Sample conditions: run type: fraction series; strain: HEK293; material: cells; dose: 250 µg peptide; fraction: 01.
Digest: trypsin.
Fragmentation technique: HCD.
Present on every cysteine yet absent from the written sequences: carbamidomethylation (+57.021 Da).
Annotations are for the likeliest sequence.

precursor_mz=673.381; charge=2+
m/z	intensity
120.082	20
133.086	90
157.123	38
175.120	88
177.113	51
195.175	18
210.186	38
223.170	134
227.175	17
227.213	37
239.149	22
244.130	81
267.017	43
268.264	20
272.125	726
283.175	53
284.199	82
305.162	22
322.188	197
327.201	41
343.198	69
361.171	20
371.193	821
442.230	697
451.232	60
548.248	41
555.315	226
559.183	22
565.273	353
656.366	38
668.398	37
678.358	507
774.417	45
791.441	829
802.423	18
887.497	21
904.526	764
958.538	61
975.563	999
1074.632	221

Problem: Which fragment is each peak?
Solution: 120.082 imm(F), 175.120 y1, 227.175 internal II, 244.130 a2, 272.125 b2, 284.199 internal IVA, 305.162 y2-17, 322.188 y2, 343.198 a3, 371.193 b3, 442.230 b4, 451.232 y3, 548.248 y4-17, 555.315 b5, 565.273 y4, 668.398 b6, 678.358 y5, 774.417 y6-17, 791.441 y6, 887.497 y7-17, 904.526 y7, 958.538 y8-17, 975.563 y8, 1074.632 y9

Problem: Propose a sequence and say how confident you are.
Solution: [+43.0058]-DIVAIILNEFR - secure, 99%

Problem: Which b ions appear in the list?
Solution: b2, b3, b4, b5 and b6.

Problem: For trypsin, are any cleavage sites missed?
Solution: Zero.

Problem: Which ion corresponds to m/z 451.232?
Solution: The annotation at m/z 451.232 is y3, which stands for the last 3 residues (EFR), charge 1+.

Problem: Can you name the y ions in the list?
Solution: y1, y2, y3, y4, y5, y6, y7, y8 and y9.